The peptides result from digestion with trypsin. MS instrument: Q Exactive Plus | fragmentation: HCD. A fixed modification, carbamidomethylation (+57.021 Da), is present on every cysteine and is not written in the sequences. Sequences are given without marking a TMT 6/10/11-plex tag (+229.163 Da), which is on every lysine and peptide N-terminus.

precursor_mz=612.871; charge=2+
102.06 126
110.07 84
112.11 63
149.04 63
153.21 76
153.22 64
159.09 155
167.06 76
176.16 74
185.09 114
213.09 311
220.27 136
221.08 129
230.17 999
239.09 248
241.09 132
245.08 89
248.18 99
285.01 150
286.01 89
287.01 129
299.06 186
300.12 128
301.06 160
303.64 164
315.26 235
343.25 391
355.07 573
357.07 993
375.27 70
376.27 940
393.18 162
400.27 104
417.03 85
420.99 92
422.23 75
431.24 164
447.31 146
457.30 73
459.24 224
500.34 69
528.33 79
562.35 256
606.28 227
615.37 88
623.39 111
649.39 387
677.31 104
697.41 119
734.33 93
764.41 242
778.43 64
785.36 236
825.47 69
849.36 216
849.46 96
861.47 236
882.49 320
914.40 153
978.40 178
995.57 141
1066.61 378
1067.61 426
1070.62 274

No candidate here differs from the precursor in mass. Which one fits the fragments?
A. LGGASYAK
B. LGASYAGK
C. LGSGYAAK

A, that is, LGGASYAK. Compare the matched b and y ions: 12 for A, 6 for B and 8 for C.

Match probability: 99%
Peaks accounted for: 376.27 = y1, 447.31 = y2, 697.41 = y4, 825.47 = y6, 882.49 = y7, 343.25 = b1, 400.27 = b2, 457.30 = b3, 528.33 = b4, 615.37 = b5, 778.43 = b6, 849.46 = b7, 315.26 = a1, 500.34 = a4, 230.17 = intact tag
Probable second peptide in the scan: NDM(ox)AGDEPDSWK, charge 3, m/z 613.63; its peaks: 459.24 = b2, 562.35 = y2, 606.28 = b3, 649.39 = y3, 677.31 = b4, 734.33 = b5, 764.41 = y4, 849.36 = b6, 861.47 = y5, 978.40 = b7